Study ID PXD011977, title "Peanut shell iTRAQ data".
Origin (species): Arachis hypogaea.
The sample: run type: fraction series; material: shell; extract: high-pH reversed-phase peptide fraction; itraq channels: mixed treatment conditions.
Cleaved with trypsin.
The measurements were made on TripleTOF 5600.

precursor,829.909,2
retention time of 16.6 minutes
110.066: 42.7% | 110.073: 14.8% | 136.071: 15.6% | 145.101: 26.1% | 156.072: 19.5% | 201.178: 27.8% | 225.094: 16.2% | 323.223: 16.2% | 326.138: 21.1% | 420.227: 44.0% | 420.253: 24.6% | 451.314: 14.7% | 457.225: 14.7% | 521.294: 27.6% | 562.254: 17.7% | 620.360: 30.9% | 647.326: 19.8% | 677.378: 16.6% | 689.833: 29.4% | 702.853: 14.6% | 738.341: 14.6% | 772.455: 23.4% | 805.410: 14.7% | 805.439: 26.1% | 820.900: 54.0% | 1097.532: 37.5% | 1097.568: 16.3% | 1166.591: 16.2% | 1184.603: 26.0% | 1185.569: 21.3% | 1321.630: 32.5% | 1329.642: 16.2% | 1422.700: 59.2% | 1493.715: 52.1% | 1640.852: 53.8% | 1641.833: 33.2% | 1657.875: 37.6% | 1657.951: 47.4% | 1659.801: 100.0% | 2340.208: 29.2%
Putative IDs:
1. [iTRAQ8plex]-DTVGQYESHTAF, 0.99
PTMs: an iTRAQ 8-plex tag on the N-terminus | Molecular formula: C66[13C]7H107N18[15N]O25 | Monoisotopic mass: 1657.7891 Da | Backbone bonds with an ion: 8 of 11 | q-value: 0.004 | Neutral mass: 1657.803 Da | Order taken from the database: D1-T2, Y6-E7, S8-H9
Matched peaks:
110.073  imm H
457.225  y4-H2O
521.294  b2
562.254  y5
620.360  b3
677.378  b4
805.439  b5
820.900  p-H2O 2+
1097.532  b7
1321.630  b9
1422.700  b10
1493.715  b11